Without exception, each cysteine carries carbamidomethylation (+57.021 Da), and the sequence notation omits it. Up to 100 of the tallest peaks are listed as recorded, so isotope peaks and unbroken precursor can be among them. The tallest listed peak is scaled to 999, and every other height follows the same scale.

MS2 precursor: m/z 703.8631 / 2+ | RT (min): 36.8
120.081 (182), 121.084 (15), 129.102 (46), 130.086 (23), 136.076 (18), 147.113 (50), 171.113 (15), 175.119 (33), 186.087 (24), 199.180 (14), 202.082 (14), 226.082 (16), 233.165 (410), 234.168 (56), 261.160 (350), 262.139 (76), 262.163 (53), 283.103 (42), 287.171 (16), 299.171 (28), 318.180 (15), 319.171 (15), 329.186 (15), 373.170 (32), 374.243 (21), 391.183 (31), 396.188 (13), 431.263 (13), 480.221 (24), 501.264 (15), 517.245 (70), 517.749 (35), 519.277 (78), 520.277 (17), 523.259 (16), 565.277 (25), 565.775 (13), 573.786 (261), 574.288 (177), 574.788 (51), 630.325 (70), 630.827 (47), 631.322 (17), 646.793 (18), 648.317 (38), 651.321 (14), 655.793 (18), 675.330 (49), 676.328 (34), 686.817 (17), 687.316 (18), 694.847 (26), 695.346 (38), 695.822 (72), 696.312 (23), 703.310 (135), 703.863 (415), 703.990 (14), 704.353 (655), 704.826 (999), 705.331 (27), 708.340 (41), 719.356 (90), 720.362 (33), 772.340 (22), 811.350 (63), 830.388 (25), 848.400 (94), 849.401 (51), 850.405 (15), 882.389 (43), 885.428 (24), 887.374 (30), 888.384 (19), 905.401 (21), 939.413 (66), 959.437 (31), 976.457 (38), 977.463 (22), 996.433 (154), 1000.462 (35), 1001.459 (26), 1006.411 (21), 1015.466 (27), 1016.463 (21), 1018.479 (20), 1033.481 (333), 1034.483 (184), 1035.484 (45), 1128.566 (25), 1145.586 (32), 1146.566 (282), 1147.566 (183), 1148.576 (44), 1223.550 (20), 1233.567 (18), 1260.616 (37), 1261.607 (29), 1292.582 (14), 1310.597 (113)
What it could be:
* FLLGQEAEKEDK (prob. 99%)
Modified residues: none; Calculated mass: 1405.7089 Da; Explained intensity: 59%; Bond coverage: 11 of 11; Protein's organism: Homo sapiens; Observed mass: 1405.712 Da; Order taken from the database: none
Interpreted peaks: 120.081 immonium F | 121.084 immonium F 13C | 129.102 y1-18 | 130.086 y1-17 | 147.113 y1 | 171.113 int(LG) | 186.087 int(GQ) | 233.165 a2 | 234.168 a2 13C | 261.160 b2 | 262.139 y2 | 262.163 b2 13C | 299.171 int(LGQ) | 373.170 y3-18 | 374.243 b3 | 391.183 y3 | 431.263 b4 | 480.221 y8-17^2 | 501.264 y4-18 | 517.245 y9^2 | 517.749 y9^2 13C | 519.277 y4 | 520.277 y4 13C | 565.277 y10-17^2 | 565.775 y10-17^2 13C | 573.786 y10^2 | 574.288 y10^2 13C | 574.788 y10^2 13C2 | 630.325 y11^2 | 630.827 y11^2 13C | 648.317 y5 | 694.847 p-18^2 | 695.346 p-17^2 | 703.863 p^2 | 719.356 y6 | 720.362 y6 13C | 830.388 y7-18 | 848.400 y7 | 849.401 y7 13C | 850.405 y7 13C2 | 959.437 y8-17 | 976.457 y8 | 977.463 y8 13C | 1015.466 y9-18 | 1016.463 y9-18 13C | 1033.481 y9 | 1034.483 y9 13C | 1035.484 y9 13C2 | 1128.566 b10-17 | 1145.586 b10 | 1146.566 y10 | 1147.566 y10 13C | 1148.576 y10 13C2 | 1260.616 b11

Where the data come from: The sample under study is from Homo sapiens. Ions fragmented via HCD.